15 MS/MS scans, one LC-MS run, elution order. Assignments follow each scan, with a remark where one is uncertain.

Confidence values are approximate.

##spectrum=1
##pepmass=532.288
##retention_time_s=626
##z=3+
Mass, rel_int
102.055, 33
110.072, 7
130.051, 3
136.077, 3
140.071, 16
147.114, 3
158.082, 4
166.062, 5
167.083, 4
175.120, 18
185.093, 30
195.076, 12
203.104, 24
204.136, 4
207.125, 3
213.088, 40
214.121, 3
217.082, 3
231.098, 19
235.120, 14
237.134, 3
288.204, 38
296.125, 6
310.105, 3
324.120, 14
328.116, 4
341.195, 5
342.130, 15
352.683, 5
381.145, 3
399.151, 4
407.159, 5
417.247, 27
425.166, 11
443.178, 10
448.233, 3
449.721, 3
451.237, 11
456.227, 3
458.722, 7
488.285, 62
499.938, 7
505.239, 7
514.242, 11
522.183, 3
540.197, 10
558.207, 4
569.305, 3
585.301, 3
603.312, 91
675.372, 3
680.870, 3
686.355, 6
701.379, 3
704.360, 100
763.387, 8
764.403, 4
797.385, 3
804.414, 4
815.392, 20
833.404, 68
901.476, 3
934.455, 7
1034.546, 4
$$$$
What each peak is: nothing assigned
Candidate: unassigned
Part of the spectrum fits: ETETDAEIR (2+), giving y1 175.120, b2 231.098, y2 288.204, y3 417.247, y4 488.285, y5 603.312, y6 704.360, y7 833.404

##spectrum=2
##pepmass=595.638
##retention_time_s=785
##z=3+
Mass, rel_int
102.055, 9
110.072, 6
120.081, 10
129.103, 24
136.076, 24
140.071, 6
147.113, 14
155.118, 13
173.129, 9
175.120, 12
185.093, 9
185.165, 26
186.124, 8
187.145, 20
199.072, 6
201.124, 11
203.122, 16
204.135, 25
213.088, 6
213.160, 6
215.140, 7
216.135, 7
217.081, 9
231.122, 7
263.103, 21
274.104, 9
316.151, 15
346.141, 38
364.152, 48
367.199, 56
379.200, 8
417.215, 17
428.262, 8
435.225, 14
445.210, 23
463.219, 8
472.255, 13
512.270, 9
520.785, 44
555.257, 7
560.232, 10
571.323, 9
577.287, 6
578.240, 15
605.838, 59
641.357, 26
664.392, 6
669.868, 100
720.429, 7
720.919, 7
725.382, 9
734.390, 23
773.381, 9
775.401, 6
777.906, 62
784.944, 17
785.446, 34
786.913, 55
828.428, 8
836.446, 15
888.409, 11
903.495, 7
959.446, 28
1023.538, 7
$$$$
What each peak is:
y1: 175.120
y8^2: 472.255
y9^2: 520.785
y11^2: 605.838
y12^2: 641.357
y13^2: 669.868
y14^2: 734.390
y15^2: 777.906
y16^2: 828.428
y9-NH3: 1023.538
y9-NH3^2: 512.270
y14-H2O^2: 725.382
b2-H2O: 213.088
a1: 102.055
SEG internal: 274.104
Candidate: ETSEGAGLPAGNREQIR
Assignment confidence: 99%
Mods: none
Share of listed intensity explained: 34%
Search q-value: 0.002
Looks chimeric with: VMADSDVPAER (2+), giving y5 571.323, y7 773.381, y8 888.409, y9 959.446

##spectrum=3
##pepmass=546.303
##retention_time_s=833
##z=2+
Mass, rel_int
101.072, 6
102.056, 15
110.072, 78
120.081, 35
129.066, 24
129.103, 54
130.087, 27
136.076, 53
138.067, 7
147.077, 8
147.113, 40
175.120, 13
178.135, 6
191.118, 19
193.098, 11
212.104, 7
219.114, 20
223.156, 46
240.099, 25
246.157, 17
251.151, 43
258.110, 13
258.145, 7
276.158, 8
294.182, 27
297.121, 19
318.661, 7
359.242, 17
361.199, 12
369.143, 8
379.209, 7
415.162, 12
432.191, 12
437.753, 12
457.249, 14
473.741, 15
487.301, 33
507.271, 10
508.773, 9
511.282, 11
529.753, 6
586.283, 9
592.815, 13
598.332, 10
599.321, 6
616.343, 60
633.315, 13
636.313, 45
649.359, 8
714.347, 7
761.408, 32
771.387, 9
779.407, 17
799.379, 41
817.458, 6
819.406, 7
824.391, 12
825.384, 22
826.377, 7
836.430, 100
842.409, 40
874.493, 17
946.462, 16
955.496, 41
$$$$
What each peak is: nothing assigned
Candidate: not identified
Part of the spectrum fits: HLQQEYFK (2+), giving y1 147.113, b2 251.151, y2 294.182, b3 379.209, b4 507.271, y4 586.283, b5 636.313, y5 714.347, y6 842.409

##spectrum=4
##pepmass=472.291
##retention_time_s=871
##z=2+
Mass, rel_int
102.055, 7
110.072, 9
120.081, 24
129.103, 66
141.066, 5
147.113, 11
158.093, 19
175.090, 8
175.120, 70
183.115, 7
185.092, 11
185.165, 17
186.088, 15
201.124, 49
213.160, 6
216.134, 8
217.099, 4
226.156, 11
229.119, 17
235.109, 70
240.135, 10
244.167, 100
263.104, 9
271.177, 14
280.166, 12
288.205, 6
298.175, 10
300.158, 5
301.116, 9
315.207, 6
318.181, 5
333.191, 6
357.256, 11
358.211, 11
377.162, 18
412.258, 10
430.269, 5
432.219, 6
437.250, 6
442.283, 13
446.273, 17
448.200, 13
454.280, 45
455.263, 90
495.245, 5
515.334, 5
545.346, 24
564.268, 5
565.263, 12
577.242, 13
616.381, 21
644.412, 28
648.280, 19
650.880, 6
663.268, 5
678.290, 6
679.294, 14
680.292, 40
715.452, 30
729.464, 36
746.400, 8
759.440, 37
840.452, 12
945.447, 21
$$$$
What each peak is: nothing assigned
Candidate: not identified

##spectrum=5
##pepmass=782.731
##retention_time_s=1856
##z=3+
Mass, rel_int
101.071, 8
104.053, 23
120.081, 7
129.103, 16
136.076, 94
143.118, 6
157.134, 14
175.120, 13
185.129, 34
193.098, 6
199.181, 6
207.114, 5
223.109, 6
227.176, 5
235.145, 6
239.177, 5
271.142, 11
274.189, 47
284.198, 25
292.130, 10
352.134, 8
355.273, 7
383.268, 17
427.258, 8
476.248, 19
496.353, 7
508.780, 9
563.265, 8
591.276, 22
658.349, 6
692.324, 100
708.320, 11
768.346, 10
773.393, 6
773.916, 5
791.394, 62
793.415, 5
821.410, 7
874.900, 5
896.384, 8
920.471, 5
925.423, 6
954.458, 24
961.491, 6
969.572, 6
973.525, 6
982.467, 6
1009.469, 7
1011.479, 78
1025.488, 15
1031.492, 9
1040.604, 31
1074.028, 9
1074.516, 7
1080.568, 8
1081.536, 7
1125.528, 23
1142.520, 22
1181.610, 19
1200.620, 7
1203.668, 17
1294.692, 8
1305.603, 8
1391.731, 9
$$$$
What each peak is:
y1: 175.120
y2: 274.189
y4: 476.248
y5: 591.276
y6: 692.324
y7: 791.394
y8: 954.458
y9: 1011.479
y10: 1142.520
y15^2: 874.900
y16^2: 925.423
y18^2: 1031.492
b2: 185.129
b3: 284.198
b4: 383.268
b5: 496.353
b9: 969.572
b10: 1040.604
b11: 1203.668
b13: 1391.731
a2: 157.134
a4: 355.273
YMG internal: 352.134
immonium M: 104.053
immonium Y: 136.076
Candidate: IAVVITKDEAYMGYVTDSDVR picked at isotope +1
Assignment confidence: 90%
Mods: none
Share of listed intensity explained: 69%
Looks chimeric with: AAQITDATFEASVLK (2+), giving b3 271.142, y10 1080.568, y11 1181.610, y12 1294.692

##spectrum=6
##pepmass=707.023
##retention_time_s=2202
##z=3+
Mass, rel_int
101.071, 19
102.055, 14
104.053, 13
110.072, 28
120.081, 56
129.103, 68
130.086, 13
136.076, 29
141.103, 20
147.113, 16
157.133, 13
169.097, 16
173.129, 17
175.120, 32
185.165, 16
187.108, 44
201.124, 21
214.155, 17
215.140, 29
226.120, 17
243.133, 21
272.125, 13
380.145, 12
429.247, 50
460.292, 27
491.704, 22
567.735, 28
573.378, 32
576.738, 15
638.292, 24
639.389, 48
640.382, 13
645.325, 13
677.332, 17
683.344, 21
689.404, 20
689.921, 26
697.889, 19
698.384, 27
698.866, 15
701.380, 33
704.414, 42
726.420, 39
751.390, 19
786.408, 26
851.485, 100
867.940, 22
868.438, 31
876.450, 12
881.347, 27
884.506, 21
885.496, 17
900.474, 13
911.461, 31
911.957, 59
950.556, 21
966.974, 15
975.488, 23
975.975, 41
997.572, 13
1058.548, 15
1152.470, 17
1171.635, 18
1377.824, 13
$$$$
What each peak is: nothing assigned
Candidate: none found

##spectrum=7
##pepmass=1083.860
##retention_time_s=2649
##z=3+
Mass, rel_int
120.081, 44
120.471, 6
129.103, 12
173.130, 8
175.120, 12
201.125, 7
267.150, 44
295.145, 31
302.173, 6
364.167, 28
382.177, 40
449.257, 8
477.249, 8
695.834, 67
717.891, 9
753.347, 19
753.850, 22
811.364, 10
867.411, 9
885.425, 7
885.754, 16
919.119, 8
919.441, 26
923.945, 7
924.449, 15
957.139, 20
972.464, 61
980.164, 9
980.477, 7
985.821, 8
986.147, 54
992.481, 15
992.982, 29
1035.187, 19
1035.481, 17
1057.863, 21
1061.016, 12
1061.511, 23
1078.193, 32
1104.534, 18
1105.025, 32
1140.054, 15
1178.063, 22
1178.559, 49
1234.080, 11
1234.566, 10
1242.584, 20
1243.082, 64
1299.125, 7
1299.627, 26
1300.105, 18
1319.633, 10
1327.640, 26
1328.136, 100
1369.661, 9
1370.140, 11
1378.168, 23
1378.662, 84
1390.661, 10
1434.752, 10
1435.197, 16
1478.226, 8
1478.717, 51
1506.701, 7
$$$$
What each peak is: nothing assigned
Candidate: not identified

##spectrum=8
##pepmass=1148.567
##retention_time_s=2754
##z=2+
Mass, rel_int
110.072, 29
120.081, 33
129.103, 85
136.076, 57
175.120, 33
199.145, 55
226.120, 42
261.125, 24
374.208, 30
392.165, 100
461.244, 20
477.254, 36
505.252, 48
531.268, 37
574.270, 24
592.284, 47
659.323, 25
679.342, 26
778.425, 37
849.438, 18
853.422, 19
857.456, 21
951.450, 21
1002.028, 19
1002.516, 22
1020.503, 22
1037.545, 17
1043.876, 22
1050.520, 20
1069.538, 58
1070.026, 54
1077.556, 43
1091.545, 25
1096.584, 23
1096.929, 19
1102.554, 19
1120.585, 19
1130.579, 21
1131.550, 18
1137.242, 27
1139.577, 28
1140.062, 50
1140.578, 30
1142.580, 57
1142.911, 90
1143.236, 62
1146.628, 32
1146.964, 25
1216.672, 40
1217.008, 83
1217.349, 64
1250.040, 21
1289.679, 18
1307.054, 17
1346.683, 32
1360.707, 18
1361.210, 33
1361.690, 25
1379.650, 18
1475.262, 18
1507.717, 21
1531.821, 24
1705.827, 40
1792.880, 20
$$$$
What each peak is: nothing assigned
Candidate: unidentified

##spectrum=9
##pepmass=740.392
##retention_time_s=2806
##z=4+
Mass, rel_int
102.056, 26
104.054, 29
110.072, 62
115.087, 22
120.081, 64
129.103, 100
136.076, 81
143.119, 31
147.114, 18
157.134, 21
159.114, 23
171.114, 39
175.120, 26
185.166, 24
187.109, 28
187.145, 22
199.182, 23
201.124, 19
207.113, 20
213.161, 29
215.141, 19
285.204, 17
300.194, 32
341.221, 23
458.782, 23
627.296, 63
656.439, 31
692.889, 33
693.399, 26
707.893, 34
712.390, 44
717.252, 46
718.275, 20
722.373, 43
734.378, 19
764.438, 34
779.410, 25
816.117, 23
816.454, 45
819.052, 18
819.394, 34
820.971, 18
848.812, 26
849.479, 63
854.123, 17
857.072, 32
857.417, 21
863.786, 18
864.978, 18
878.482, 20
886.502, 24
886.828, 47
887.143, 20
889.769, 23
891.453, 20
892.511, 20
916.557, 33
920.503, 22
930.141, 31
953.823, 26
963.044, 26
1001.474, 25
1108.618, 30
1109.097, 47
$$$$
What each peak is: nothing assigned
Candidate: not identified

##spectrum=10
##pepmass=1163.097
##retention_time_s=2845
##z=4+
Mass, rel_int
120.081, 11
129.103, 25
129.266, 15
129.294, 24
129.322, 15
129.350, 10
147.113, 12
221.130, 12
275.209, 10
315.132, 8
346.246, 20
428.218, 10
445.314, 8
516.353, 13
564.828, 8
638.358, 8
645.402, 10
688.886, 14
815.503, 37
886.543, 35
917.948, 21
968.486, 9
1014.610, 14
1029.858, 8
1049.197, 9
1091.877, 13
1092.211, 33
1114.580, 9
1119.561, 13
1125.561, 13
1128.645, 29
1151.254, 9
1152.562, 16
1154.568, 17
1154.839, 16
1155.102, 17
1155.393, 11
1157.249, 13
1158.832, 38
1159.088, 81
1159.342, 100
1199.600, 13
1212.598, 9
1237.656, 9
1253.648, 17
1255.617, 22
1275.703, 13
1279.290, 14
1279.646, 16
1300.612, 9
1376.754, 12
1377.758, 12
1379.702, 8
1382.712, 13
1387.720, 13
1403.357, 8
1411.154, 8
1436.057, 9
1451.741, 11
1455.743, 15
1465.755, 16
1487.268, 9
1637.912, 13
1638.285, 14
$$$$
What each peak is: nothing assigned
Candidate: unknown

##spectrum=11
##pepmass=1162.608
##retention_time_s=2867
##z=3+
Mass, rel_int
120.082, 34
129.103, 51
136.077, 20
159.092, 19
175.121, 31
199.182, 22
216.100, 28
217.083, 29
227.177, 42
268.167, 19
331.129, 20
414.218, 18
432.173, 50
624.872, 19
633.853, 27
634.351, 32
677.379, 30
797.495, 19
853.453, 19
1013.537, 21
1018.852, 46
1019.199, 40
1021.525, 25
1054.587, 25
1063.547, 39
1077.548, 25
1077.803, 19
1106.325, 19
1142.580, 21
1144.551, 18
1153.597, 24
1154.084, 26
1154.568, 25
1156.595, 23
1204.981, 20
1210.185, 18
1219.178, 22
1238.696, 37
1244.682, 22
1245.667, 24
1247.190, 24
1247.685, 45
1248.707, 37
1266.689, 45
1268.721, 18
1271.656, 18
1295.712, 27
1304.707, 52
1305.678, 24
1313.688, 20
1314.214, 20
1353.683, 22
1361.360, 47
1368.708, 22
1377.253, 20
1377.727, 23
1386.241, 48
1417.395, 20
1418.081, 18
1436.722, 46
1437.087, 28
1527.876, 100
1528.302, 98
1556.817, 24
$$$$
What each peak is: nothing assigned
Candidate: no peptide assigned

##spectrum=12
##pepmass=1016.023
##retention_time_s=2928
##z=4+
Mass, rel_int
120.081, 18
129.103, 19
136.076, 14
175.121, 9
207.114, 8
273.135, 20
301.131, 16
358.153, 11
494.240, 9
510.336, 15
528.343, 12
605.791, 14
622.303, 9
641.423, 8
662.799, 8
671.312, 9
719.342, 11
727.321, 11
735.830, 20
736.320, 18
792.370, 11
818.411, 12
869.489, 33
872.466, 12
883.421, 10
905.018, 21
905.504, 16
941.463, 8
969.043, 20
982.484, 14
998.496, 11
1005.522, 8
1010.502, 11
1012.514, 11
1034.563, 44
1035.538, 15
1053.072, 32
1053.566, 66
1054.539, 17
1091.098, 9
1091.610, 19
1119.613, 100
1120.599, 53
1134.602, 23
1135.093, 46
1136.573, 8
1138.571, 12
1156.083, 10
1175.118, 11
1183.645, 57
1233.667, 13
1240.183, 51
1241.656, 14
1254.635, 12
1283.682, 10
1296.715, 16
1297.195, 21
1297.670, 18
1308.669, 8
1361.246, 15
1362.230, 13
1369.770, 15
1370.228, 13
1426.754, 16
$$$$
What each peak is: nothing assigned
Candidate: no reliable match

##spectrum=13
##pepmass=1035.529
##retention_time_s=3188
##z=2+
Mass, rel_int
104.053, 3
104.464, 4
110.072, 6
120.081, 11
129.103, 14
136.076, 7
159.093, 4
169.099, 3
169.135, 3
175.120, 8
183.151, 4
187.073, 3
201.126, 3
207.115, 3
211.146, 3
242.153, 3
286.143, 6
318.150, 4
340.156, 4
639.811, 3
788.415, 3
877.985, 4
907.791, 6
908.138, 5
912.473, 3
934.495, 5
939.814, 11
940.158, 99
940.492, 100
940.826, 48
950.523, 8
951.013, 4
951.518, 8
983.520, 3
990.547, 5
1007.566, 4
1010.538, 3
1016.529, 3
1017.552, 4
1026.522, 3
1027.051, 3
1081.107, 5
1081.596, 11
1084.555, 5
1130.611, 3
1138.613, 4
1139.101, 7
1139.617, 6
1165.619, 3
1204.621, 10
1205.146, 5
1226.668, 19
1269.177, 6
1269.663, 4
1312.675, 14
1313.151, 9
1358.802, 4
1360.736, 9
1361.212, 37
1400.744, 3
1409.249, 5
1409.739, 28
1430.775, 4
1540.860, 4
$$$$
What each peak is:
y7: 788.415
y9: 1016.529
y11: 1226.668
y13: 1430.775
y1-H2O: 129.103
precursor-H2O^2: 1026.522
immonium F: 120.081
immonium Y: 136.076
Candidate: LYDTFGFPLDIVNDIAEK
Assignment confidence: 45%

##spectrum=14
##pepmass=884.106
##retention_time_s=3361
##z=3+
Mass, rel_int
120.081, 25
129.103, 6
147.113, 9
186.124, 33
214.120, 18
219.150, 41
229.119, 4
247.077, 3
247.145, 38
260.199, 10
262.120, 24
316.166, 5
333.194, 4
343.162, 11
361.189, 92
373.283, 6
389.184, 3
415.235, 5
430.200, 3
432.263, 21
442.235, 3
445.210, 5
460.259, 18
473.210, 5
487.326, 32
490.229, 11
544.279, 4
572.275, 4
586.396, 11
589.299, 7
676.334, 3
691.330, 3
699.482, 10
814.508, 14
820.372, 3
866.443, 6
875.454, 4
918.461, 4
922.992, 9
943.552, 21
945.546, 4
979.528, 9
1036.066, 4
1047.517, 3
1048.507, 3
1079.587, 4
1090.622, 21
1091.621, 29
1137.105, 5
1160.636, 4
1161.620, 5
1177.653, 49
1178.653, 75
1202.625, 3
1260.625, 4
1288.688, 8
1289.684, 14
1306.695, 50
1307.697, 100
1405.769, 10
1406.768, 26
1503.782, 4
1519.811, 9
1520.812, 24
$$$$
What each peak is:
y15^2: 866.443
y16^2: 922.992
y17^2: 979.528
y18^2: 1036.066
y19^2: 1079.587
y20^2: 1137.105
y21^2: 1202.625
b2: 247.077
Candidate: MDMDSILLDAEERMEKAIAALER
Assignment confidence: 90%
Mods: none
Share of listed intensity explained: 4%
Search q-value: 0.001
Looks chimeric with: VFNVESFEDLVNLLK (2+), giving y1 147.113, b2 247.145, y2 260.199, b3 361.189, y3 373.283, b4 460.259, y4 487.326, y5 586.396, b5 589.299, b6 676.334, y6 699.482, y7 814.508, y8 943.552, y9 1090.622, y10 1177.653, y11 1306.695, y12 1405.769, y13 1519.811

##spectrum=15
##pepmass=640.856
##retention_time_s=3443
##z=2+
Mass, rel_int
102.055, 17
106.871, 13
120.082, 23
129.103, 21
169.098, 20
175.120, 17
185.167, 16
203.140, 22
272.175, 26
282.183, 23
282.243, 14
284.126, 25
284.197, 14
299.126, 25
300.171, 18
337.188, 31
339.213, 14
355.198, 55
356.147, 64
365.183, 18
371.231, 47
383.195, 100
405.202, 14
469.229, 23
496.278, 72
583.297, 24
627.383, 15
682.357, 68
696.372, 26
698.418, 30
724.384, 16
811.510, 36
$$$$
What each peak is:
y2: 203.140
y4: 371.231
b4: 383.195
b5: 496.278
b6: 682.357
b4-H2O: 365.183
a4: 355.198
PAL internal: 282.183
DPA internal: 284.126
Candidate: [Gln->pyro-Glu]-QASIIWIDPALA
Assignment confidence: 75%

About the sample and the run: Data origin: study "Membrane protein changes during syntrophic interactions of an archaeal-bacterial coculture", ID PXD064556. Species listed for the study: Nitratidesulfovibrio vulgaris str. Hildenborough and Methanococcus maripaludis S2. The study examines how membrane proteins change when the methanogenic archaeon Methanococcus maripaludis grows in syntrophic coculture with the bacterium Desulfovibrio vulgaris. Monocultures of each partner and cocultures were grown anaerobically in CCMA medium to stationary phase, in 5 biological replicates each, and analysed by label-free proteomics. Proteins were subjected to digestion with trypsin. Fragmentation: HCD; instrument: Orbitrap Exploris 480.